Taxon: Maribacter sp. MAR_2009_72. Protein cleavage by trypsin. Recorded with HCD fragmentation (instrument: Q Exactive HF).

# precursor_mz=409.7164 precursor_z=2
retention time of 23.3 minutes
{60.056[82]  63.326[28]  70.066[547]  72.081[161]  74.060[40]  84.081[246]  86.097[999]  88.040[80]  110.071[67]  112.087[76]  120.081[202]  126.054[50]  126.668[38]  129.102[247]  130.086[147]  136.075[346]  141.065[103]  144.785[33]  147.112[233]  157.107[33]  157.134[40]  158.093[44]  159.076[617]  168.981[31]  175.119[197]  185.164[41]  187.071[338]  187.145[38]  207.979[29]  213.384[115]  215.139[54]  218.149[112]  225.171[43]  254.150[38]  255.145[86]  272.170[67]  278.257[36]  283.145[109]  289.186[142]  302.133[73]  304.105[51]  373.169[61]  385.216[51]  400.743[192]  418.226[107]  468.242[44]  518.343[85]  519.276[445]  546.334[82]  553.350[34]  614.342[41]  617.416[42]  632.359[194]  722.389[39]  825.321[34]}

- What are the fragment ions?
    147.112 y1
  218.149 y2
  289.186 y3
  418.226 y4
  519.276 y5
  632.359 y6
  187.071 b2
  129.102 y1-H2O
  130.086 y1-NH3
  88.040 a1
  159.076 a2
  187.145 int LT-CO
  215.139 int LT
  302.133 int TEA
  373.169 int TEAA
  74.060 T immonium
  84.081 K-NH3 immonium
  86.097 L/I immonium

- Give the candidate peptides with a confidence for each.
  DALTEAAK (very high)